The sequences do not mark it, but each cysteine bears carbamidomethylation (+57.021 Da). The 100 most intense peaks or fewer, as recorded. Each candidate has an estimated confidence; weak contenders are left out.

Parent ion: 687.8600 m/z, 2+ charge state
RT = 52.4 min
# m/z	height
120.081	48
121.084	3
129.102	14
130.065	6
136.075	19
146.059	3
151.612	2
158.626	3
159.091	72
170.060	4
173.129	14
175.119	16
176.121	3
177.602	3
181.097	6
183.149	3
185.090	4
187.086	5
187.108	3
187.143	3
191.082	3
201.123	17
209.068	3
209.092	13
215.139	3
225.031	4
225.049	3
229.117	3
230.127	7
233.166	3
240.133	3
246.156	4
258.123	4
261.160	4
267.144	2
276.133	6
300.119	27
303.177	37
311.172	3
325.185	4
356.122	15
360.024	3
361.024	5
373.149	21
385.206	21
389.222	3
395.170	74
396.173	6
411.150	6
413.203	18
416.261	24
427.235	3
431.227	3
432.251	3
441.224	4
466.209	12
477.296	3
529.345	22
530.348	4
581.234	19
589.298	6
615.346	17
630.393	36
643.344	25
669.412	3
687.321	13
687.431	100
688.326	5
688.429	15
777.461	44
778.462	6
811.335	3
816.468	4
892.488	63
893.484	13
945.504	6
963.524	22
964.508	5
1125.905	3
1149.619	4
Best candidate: QPWADFTLLGAR
Match confidence: secure, 99%
Formula: C64H95N17O17
Theoretical neutral mass: 1373.7092 Da
Share of listed intensity explained: 55%
Bonds covered: 9 of 11
Observed mass: 1373.705 Da
Order not shown by the fragments: Q1-W3
Peak annotations: imm F (120.08) | imm F M+1 (121.08) | imm W (159.09) | y_1 (175.12) | y_1 M+1 (176.12) | int(TL-CO) (187.14) | b_2-NH3 (209.09) | int(TL) (215.14) | int(WA-CO) (230.13) | y_2 (246.16) | int(WA) (258.12) | y_3 (303.18) | int(WAD) (373.15) | b_3-NH3 (395.17) | b_3-NH3 M+1 (396.17) | y_4 (416.26) | b_4-NH3 (466.21) | y_5 (529.35) | y_5 M+1 (530.35) | b_5-NH3 (581.23) | y_6 (630.39) | y_7 (777.46) | y_7 M+1 (778.46) | y_8 (892.49) | y_8 M+1 (893.48) | y_9 (963.52)

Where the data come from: Taxonomy: Homo sapiens. The sample: material: urine; clinical group: healthy; extract: protein fraction (ultrafiltration retentate, digested); fraction: fraction 3-5; method: LC-MS/MS, Q Exactive. Which fragmentation method? HCD.